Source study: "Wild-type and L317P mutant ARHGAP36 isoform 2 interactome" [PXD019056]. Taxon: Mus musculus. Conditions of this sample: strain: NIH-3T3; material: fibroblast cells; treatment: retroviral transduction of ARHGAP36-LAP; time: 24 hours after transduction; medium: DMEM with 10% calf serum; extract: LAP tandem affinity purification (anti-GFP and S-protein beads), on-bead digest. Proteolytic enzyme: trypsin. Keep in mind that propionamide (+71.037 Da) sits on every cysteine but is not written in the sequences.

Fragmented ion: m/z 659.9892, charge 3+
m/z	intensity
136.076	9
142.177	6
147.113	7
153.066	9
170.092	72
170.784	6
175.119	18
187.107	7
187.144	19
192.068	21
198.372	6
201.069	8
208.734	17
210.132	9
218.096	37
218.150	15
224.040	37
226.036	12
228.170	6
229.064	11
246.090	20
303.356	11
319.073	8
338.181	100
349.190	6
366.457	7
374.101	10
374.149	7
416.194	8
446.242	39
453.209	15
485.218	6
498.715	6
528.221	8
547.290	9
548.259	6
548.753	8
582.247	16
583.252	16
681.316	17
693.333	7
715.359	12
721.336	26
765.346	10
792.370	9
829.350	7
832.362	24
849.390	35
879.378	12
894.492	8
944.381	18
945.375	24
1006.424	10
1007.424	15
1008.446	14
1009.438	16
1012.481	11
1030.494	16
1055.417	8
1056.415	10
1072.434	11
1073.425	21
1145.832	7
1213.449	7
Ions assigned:
147.113: y1
218.150: y2
228.170: b2
349.190: y3
416.194: y7-H2O(2+)
446.242: y4
547.290: y5
715.359: b6
721.336: y6
832.362: y7-NH3
849.390: y7
1030.494: b9
Assignment: VKTEQELDSVQCTPMAK (99%)
Monoisotopic mass: 1976.9547 Da | Matched intensity: 20% | Cleavages seen: 10 of 16 | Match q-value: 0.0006 | Precursor neutral mass: 1976.946 Da
Probable second peptide in the scan: NMQDM[Oxidation]VEDYR [z=2] - y1 175.119, b2 246.090, y2 338.181, b3 374.149, y3 453.209, y4 582.247, y5 681.316